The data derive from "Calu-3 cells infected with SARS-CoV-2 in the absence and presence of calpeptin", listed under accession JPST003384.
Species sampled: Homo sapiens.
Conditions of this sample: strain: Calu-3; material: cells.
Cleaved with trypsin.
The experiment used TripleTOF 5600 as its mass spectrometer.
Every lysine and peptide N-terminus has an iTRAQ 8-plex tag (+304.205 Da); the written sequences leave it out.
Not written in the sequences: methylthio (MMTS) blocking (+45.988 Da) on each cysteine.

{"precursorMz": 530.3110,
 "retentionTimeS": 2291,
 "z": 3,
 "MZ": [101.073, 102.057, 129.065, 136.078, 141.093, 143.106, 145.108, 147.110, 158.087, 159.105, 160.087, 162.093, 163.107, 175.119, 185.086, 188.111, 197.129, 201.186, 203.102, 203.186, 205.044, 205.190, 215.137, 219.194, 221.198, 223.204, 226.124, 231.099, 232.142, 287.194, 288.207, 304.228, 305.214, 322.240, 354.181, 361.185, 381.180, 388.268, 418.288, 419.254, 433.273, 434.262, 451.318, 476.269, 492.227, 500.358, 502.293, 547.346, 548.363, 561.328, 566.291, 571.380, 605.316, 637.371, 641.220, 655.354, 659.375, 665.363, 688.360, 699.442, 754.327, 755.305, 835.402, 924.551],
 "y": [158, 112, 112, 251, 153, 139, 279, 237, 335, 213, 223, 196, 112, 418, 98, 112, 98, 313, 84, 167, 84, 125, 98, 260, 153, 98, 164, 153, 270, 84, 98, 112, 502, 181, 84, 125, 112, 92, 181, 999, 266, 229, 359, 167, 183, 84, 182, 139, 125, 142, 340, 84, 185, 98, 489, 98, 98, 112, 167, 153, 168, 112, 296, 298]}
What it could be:
1) NM(ox)VPQQALVIR (prob. 99%)
Elemental formula: C62[13C]7H121N20[15N]O19S
Mass error: +2.4 ppm
Share of listed intensity explained: 27%
Bonds covered: 7 of 10
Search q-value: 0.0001
Residues whose order the peaks leave open: P4-Q5, Q6-A7, L8-V9
Assigned peaks: y1 175.119, y2 288.207, y4 500.358, y6 699.442, y8 924.551, b1 419.254, b2 566.291, b3 665.363, b2-CH4SO 502.293, a3 637.371, int. PQQ 354.181, whole tag 305.214